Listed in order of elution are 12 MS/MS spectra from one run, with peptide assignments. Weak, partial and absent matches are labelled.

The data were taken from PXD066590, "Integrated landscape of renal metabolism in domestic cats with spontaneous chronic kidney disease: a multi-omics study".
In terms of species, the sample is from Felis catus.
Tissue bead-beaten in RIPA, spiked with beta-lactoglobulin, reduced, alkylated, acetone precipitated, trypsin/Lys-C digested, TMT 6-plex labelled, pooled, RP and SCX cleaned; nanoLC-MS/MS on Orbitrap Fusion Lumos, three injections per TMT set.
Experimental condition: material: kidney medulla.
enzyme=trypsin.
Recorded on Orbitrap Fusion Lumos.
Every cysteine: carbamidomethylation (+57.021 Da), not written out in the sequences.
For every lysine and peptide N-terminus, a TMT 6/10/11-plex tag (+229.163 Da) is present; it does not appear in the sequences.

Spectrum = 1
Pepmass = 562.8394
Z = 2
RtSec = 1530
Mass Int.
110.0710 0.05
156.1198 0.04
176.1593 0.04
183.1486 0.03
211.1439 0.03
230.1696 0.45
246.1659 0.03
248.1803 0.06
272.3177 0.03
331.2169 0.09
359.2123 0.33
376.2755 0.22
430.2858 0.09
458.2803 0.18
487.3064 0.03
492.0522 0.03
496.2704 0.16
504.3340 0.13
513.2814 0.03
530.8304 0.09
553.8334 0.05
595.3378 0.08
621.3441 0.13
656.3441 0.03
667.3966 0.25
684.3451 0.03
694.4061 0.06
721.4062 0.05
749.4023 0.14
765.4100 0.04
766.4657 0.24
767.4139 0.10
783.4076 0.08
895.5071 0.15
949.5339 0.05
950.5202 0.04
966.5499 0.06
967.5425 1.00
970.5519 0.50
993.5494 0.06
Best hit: unknown

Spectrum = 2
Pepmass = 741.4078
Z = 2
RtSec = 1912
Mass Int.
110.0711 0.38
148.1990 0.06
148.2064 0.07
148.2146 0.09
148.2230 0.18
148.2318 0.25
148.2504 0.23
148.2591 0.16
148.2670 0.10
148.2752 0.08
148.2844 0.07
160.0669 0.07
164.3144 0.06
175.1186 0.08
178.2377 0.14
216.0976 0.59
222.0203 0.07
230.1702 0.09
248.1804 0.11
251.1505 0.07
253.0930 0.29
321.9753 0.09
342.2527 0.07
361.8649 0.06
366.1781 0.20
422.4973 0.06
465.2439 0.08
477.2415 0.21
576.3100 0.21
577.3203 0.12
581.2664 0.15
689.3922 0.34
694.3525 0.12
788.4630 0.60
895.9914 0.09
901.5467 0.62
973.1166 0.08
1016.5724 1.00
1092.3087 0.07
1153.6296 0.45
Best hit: no peptide assigned

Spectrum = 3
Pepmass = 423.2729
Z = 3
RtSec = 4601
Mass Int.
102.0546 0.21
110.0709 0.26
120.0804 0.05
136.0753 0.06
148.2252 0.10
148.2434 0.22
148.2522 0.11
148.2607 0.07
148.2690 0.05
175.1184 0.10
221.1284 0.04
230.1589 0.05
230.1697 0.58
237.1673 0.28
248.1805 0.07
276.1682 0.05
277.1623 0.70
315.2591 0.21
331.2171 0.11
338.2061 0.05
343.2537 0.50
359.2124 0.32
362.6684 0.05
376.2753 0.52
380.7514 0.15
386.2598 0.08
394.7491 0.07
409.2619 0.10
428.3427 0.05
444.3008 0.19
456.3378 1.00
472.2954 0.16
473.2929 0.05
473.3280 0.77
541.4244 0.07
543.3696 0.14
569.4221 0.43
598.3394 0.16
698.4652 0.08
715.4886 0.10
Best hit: unassigned

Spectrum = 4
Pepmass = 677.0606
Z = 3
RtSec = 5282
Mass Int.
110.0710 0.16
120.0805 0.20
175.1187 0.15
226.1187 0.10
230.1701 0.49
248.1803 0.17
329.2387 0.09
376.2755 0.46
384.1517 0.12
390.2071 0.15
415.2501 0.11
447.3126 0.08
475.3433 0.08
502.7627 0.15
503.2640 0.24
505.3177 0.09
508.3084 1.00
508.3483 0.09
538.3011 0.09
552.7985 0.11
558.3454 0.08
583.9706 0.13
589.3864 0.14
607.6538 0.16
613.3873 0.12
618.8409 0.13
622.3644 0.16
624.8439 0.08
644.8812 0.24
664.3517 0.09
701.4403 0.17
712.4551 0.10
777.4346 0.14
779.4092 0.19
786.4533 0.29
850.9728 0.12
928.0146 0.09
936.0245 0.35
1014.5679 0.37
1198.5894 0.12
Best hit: unknown

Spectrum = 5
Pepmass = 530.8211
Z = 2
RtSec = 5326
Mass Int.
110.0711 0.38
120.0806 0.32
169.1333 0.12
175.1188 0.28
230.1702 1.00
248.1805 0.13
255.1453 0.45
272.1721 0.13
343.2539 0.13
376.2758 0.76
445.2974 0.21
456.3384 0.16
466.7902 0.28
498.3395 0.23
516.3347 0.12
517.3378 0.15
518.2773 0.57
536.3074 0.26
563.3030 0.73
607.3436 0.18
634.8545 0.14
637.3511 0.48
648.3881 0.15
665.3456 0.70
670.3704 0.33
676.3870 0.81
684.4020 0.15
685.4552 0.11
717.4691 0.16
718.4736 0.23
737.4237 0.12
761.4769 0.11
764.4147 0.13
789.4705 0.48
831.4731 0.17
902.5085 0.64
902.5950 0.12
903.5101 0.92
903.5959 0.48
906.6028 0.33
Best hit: ADFLLPR
P(correct): 30%
Could also be: something unlisted [70%]
Fragment matches: 175.1188: y1; 272.1721: y2; 498.3395: y4; 563.3030: b3; 676.3870: b4; 789.4705: b5; 255.1453: y2-NH3; 648.3881: a4; 761.4769: a5; 120.0806: imm F; 230.1702: whole tag

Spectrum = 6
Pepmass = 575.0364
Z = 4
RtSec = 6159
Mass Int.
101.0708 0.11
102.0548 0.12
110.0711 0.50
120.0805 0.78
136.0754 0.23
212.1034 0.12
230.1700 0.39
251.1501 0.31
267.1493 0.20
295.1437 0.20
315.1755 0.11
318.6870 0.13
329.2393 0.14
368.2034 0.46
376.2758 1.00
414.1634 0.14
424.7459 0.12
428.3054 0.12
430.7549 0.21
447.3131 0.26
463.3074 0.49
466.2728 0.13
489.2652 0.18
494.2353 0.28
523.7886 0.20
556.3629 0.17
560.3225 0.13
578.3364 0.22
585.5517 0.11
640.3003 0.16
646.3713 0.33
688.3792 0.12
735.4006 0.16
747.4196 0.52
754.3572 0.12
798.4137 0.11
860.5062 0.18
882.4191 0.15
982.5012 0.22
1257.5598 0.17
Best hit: not identified

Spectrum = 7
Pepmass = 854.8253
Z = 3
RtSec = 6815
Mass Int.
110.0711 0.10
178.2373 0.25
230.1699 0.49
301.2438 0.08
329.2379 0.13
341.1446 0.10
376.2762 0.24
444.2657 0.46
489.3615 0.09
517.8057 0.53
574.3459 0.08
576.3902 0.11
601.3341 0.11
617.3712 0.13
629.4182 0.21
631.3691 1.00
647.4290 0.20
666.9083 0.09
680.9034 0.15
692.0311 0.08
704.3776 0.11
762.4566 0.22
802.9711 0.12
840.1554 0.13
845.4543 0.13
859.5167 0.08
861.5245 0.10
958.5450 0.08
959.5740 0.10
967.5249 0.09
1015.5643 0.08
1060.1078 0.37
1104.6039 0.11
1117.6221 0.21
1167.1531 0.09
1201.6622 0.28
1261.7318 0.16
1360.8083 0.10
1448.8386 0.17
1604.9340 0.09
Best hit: no peptide assigned

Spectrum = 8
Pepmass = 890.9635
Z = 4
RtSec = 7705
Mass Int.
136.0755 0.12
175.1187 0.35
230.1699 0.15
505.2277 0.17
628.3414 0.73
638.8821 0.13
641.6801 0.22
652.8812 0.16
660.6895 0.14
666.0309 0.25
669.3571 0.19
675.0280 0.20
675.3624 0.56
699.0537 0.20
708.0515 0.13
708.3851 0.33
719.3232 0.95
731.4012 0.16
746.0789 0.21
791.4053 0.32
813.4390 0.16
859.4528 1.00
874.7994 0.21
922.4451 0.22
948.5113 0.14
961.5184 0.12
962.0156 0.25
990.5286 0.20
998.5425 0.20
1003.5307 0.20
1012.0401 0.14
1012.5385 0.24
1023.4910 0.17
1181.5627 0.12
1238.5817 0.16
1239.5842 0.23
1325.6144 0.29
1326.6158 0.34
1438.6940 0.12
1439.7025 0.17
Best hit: no confident match

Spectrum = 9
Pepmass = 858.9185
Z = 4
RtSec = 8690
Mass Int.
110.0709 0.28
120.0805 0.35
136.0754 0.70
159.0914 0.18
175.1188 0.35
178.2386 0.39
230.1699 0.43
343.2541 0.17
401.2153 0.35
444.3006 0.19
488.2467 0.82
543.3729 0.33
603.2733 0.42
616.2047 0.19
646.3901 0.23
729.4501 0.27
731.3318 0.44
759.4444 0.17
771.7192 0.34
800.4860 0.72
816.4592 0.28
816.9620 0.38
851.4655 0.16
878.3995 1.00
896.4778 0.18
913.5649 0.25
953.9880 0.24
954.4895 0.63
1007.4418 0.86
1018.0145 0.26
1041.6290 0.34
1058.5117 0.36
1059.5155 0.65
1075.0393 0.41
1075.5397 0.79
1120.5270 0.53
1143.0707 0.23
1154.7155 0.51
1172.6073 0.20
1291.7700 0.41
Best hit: unassigned

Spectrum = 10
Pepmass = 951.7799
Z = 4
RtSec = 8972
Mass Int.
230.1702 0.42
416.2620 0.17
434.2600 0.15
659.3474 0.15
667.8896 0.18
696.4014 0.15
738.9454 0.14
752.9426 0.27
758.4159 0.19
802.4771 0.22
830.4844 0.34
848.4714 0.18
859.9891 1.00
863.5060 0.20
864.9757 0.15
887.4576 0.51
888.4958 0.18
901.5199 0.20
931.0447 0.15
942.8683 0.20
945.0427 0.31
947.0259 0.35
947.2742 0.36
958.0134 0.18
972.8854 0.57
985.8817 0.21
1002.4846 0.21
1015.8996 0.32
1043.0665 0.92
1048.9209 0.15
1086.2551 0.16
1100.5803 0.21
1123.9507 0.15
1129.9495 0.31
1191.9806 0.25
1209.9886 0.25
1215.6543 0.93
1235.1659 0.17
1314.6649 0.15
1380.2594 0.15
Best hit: unidentified

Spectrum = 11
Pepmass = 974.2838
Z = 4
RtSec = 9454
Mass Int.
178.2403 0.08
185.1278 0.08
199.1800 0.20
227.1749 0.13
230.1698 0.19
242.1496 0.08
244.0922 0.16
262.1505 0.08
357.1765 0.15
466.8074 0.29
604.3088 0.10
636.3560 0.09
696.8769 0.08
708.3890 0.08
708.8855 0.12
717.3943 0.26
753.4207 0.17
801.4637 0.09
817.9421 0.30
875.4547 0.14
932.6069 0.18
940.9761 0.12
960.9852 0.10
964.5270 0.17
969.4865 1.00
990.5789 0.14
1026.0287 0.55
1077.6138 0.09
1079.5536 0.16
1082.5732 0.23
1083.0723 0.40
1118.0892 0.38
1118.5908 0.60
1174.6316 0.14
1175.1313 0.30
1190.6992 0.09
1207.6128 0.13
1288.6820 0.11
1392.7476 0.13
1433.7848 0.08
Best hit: HLLDSDGSLAEVPSEAPKVGILGSGDFARSLAAR
P(correct): 60%
Could also be: something unlisted [40%]
Fragment matches: 1207.6128: y12; 604.3088: y12++; 1433.7848: y14; 717.3943: y14++; 708.3890: y14-H2O++; 708.8855: y14-NH3++; 230.1698: whole tag

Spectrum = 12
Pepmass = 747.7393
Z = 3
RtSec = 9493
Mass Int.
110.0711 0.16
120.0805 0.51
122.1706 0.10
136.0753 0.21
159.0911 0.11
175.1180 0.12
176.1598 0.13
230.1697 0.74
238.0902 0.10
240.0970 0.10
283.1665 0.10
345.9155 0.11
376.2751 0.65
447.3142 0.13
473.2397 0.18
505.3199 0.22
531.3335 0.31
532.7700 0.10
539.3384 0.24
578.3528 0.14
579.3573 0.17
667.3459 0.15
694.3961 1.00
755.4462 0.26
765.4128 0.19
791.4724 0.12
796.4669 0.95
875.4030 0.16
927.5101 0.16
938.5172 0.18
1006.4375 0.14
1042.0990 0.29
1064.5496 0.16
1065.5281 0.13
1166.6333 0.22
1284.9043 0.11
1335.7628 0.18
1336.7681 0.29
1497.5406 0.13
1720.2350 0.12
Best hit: no peptide assigned